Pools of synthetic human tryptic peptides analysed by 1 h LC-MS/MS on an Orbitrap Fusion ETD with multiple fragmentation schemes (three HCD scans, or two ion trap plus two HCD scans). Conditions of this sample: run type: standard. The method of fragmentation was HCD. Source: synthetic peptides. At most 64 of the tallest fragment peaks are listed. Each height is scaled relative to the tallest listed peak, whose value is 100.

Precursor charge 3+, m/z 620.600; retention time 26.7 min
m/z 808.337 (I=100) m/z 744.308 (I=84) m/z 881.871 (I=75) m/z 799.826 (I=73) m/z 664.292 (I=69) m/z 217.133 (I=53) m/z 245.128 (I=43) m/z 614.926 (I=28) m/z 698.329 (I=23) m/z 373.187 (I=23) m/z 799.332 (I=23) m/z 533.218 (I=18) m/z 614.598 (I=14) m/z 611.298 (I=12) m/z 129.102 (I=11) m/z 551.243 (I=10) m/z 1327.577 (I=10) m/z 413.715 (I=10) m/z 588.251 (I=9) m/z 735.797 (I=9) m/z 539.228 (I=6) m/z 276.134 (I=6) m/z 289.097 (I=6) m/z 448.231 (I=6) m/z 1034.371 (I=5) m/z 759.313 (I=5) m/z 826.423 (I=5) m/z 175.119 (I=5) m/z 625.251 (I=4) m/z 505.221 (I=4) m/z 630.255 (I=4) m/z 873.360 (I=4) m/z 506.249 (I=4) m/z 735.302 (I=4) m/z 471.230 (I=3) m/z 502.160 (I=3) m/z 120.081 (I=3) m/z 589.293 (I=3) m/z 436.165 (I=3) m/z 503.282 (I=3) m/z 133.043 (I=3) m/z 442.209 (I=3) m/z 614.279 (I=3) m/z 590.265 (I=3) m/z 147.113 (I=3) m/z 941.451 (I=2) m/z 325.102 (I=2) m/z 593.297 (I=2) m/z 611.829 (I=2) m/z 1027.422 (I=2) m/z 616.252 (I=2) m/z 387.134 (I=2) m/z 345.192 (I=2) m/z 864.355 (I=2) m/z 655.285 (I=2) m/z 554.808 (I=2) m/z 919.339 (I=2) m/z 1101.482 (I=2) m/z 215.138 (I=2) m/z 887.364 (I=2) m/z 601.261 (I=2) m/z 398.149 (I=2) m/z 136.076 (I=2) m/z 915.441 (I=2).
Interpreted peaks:
y1: 175.119
y3: 448.231
y4: 611.298
y5: 698.329
y6: 826.423
y6++: 413.715
y7: 941.451
y7++: 471.230
y8: 1101.482
y8++: 551.243
y10: 1327.577
y10++: 664.292
y11++: 744.308
y12++: 808.337
y12+++: 539.228
y13++: 881.871
y13+++: 588.251
b2: 245.128
b3: 373.187
b4: 533.218
b6: 759.313
b7: 919.339
b8: 1034.371
b10++: 625.251
y10-H2O++: 655.285
y11-H2O++: 735.302
y11-NH3++: 735.797
y12-H2O++: 799.332
y12-NH3++: 799.826
y13-NH3++: 873.360
b10-H2O++: 616.252
a2: 217.133
a3: 345.192
a4: 505.221
precursor-H2O+++: 614.598
precursor-NH3+++: 614.926
internal FQ: 276.134
internal QC(+57.02): 289.097
internal C(+57.02)PE: 387.134
internal FQC(+57.02): 436.165
internal PEC(+57.02)D: 502.160
internal PEC(+57.02)DK: 630.255
immonium F: 120.081
immonium C(cam): 133.043
immonium Y: 136.076
Best hit: PFQC(+57.02)PEC(+57.02)DKSYC(+57.02)IR
Estimated probability: 0.99
Share of listed intensity explained: 93%; Bond coverage: 11 of 13; Residues the ladder does not order: P5-E6, C12-I13